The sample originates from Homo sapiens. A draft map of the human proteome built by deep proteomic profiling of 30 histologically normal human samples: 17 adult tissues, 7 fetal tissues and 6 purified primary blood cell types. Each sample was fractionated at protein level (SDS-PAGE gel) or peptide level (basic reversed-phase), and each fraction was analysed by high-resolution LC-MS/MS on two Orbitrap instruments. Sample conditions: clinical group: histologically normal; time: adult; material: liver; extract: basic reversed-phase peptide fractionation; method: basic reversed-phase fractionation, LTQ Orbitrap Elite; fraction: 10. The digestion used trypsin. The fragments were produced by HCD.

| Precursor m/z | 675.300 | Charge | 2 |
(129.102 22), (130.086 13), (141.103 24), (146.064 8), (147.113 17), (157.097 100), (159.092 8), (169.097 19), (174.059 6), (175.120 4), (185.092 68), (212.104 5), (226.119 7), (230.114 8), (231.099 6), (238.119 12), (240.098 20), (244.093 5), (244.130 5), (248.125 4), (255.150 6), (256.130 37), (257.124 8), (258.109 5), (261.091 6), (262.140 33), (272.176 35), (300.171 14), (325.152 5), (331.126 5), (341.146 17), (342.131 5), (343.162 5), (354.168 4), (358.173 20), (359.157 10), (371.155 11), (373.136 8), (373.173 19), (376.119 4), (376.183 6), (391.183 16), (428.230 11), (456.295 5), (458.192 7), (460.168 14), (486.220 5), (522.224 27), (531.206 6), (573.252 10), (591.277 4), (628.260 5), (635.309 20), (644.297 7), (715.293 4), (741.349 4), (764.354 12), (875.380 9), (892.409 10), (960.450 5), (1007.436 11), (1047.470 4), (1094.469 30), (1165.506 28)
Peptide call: SPASDQQ[+0.9840]LMEDK
Match confidence: confident
Calculated monoisotopic mass: 1348.5817 Da
Source protein: All-trans-retinol dehydrogenase [NAD(+)] ADH4 (ADH4, P08319)
Position in protein: 121-132
Peak labels: y1 147.113, y2 262.140, y3 391.183, y4 522.224, y5 635.309, y6 764.354, y7 892.409, y8 1007.436, y9 1094.469, y10 1165.506, b2 185.092, b3 256.130, b4 343.162, b5 458.192, b7 715.293, y1-H2O 129.102, y1-NH3 130.086, y2-H2O 244.130, y3-H2O 373.173, y7-NH3 875.380, b3-H2O 238.119, b4-H2O 325.152, a2 157.097, int. PA-CO 141.103, int. PA 169.097, int. QQ[+0.9840]-CO 230.114, int. DQ 244.093, int. QQ[+0.9840] 258.109, int. ME 261.091, int. SDQ 331.126, int. PASD 371.155, int. DQQ[+0.9840] 373.136, int. MED 376.119, int. SDQQ[+0.9840] 460.168, int. DQQ[+0.9840]L 486.220, int. PASDQQ[+0.9840] 628.260